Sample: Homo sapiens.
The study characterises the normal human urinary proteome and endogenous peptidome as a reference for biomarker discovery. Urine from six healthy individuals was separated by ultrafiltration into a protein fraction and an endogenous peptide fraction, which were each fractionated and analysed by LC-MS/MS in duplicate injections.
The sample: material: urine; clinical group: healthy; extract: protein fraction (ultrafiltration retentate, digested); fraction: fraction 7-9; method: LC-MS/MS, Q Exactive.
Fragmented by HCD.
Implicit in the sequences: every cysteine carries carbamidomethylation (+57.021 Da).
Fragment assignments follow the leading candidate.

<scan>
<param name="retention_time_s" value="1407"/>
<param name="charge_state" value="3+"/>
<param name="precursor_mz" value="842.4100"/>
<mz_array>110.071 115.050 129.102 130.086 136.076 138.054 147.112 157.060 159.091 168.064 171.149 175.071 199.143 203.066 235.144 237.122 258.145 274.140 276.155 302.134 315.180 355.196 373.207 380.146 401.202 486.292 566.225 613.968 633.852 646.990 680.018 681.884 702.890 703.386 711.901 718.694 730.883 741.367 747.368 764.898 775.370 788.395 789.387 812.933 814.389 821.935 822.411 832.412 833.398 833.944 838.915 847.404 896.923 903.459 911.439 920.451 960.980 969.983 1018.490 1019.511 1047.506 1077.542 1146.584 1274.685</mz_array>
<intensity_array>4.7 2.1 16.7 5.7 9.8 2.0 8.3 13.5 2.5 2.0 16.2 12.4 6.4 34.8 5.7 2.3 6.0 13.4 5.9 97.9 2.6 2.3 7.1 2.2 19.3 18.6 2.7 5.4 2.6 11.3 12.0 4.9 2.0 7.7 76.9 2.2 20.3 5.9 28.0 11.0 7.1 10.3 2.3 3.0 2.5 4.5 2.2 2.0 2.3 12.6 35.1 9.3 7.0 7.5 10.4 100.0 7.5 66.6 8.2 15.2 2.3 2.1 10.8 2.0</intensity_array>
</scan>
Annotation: 920.45 y14^2, 302.13 internal-SDV, 838.92 y13^2, 730.88 y11^2, 486.29 y4, 129.10 y1-H2O, 1146.58 y9, 911.44 y14-H2O^2, 788.40 y12^2, 136.08 imm. Y, 147.11 y1, 1018.49 y8, 903.46 y7, 775.37 y6, 258.15 y2-H2O, 276.16 y2, 130.09 y1-NH3, 566.23 internal-YTDW, 159.09 imm. W, 380.15 internal-YTD, 1274.69 y10
Proposed peptide: PRSDVMYTDWKKDKCEPLEK
P(correct): 98%
Calculated monoisotopic mass: 2524.2090 Da
Bond coverage: 12 of 19
Protein's organism: Homo sapiens
Stretches of unproven order: P1-M6, C15-E16, P17-L18